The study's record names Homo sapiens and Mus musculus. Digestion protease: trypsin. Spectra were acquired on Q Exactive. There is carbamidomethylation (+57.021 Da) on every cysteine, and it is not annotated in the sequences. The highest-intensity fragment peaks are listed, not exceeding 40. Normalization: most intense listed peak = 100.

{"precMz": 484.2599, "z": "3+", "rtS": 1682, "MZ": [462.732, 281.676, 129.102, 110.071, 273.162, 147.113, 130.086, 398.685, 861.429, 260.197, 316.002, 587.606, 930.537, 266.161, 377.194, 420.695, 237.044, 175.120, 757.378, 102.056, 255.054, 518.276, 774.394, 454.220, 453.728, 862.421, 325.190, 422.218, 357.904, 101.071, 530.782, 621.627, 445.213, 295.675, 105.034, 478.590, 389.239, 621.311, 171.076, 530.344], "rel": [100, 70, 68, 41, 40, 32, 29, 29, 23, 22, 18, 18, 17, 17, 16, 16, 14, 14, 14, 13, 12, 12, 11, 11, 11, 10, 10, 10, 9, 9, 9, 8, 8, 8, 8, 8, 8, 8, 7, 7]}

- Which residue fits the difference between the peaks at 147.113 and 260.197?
  The observed gap, 113.084, agrees with the residue mass of leucine or isoleucine (L/I), 113.084.

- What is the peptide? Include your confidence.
  HKPQVSQQEELK
Posterior probability: 99%

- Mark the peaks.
  y1+ = 147.113; y2+ = 260.197; y3+ = 389.239; y4+ = 518.276; y6+ = 774.394; y7+ = 861.429; b2+ = 266.161; b5++ = 295.675; y1-H2O+ = 129.102; y1-NH3+ = 130.086; y6-NH3+ = 757.378; y7-H2O++ = 422.218; imm Q = 101.071; imm E = 102.056; imm H = 110.071

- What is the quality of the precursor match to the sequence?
  The theoretical m/z is 484.2598, which gives an error of +0.2 ppm.

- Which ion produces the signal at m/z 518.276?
  Peak m/z 518.276 -> y4+: the last 4 residues (EELK), charge 1+.

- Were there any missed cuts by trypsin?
  The peptide contains none.

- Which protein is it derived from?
  Ubiquinol-cytochrome c reductase complex assembly factor 6 (UQCC6, Q69YU5, Homo sapiens), residues 60 to 71.